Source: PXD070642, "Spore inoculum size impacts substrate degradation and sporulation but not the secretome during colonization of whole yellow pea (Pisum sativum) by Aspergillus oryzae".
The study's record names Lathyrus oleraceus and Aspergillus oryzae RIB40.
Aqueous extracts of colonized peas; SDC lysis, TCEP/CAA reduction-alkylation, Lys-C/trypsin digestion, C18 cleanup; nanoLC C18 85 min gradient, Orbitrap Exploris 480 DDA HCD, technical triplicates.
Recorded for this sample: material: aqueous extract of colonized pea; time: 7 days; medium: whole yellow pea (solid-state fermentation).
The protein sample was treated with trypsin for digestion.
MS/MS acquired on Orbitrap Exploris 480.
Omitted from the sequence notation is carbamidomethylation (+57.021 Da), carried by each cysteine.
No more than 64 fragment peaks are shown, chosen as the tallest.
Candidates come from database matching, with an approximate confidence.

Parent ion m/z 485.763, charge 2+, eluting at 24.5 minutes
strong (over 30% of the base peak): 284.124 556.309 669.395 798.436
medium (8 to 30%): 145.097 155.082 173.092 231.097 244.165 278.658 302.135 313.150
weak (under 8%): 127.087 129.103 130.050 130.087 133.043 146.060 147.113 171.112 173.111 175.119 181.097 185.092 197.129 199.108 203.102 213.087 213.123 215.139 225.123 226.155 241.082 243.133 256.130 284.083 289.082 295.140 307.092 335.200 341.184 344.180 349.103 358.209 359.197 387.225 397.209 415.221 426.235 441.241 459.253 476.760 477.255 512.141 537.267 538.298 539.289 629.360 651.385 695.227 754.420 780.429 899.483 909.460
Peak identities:
mz,ion
147.113,y_1 +K
244.165,y_2 +P
358.209,y_3 +N
459.253,y_4 +T
556.309,y_5 +P
278.658,y_5++
669.395,y_6 +L
335.200,y_6++
798.436,y_7 +E
899.483,y_8 +T
173.092,b_2 +AT
302.135,b_3 +E
415.221,b_4 +L
129.103,y_1-H2O
130.087,y_1-NH3
226.155,y_2-H2O
341.184,y_3-NH3
441.241,y_4-H2O
538.298,y_5-H2O
651.385,y_6-H2O
780.429,y_7-H2O
155.082,b_2-H2O
284.124,b_3-H2O
397.209,b_4-H2O
145.097,a_2
387.225,a_4
476.760,prec-H2O++
477.255,prec-NH3++
171.112,internal PT-CO
181.097,internal PT-H2O
199.108,internal PT
203.102,internal TE-CO
213.087,internal TE-H2O
215.139,internal EL-CO
225.123,internal EL-H2O
231.097,internal TE
243.133,internal EL
295.140,internal PTN-H2O
313.150,internal PTN
344.180,internal TEL
426.235,internal LPTN
ID: ATELPTNPK
Confidence in the match: 99%
Modifications: none | Formula: C42H71N11O15 | Matched intensity: 89% | Cleavages seen: 8 of 8 | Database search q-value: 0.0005 | Organism: Aspergillus oryzae | Observed mass: 969.511 Da | Residues whose order the peaks leave open: none